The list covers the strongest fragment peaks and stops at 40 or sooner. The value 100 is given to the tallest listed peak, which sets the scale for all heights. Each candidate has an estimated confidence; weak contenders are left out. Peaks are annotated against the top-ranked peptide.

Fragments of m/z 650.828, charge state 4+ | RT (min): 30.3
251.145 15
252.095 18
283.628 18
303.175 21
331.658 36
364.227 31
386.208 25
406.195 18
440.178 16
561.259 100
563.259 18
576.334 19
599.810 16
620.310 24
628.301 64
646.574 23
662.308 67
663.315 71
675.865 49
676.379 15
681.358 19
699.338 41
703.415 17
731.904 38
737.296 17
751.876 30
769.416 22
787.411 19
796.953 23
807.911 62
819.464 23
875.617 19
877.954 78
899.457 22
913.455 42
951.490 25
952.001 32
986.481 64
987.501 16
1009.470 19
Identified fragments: {"303.175": "y2", "561.259": "y4", "662.308": "y5", "331.658": "y5^2+", "986.481": "y8", "731.904": "y12^2+", "877.954": "y14^2+", "951.490": "y15^2+", "386.208": "b3", "628.301": "b5", "699.338": "b6", "1009.470": "b8", "807.911": "b13^2+", "913.455": "b15^2+", "787.411": "y13-H2O^2+", "646.574": "precursor-NH3^4+", "406.195": "YEI internal", "440.178": "FYE internal"}
Possible identities:
1. KEQQNAFYEILHLPNLTEEQR: 99%
Mods: none
Chemical formula: C115H178N32O37
Bond coverage: 11 of 20
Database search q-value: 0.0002
Organism: Staphylococcus aureus
Specificity: one end was not made by the enzyme
Stretches of unproven order: K1-Q3, Q4-N5, I10-L13, P14-N15, Q20-R21

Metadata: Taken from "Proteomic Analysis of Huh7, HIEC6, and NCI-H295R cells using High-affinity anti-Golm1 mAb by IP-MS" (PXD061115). The origin of the sample is Homo sapiens. Conditions of this sample: strain: NCI-H295R; treatment: anti-Golm1 (GP73) antibody pull-down; extract: immunoprecipitation. Digest: trypsin. Run on Bruker Daltonics timsTOF series.